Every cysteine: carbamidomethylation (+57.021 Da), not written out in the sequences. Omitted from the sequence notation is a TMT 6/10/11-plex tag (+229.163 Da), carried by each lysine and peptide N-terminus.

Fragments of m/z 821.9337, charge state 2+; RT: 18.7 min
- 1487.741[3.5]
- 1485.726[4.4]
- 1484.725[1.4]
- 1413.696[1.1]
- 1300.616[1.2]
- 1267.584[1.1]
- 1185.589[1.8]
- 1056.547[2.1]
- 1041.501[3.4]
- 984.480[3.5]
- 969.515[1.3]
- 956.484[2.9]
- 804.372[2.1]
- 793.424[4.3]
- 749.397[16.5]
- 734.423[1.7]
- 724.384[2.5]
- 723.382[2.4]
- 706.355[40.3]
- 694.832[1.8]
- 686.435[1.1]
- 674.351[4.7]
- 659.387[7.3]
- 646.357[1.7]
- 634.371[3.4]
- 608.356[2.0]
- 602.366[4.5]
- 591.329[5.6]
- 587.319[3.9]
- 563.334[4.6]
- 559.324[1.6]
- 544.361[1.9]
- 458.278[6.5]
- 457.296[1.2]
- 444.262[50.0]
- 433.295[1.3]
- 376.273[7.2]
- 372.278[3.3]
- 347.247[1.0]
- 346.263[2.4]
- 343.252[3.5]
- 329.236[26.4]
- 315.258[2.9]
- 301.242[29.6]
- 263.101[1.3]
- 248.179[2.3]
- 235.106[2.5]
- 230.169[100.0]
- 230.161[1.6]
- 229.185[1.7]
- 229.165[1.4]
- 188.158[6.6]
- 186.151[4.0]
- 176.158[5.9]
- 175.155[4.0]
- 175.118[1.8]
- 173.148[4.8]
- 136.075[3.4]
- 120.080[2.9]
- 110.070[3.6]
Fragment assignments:
- immonium F, 120.08
- immonium Y, 136.08
- tag ion, 230.17
- a1+, 315.26
- b1+, 343.25
- y1+, 376.27
- b2+, 458.28
- a3+, 559.32
- b3+, 587.32
- y3+, 602.37
- a4+, 646.36
- y4+, 659.39
- b4+, 674.35
- a6+, 956.48
- y6+, 969.52
- b6+, 984.48
- b7+, 1041.50
- y7+, 1056.55
- y8+, 1185.59
- b9+, 1267.58
- y9+, 1300.62
Likeliest peptide: LDESFYGPEK
Confidence: probable, 90%
Calculated monoisotopic mass: 1641.8656 Da; Intensity explained: 39%; Bonds covered: 7 of 9; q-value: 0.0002; Precursor neutral mass: 1641.853 Da; Order not fixed by the main ion series: F5-Y6, P8-E9

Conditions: The proteins were cleaved with trypsin. Fragment ions were generated by HCD.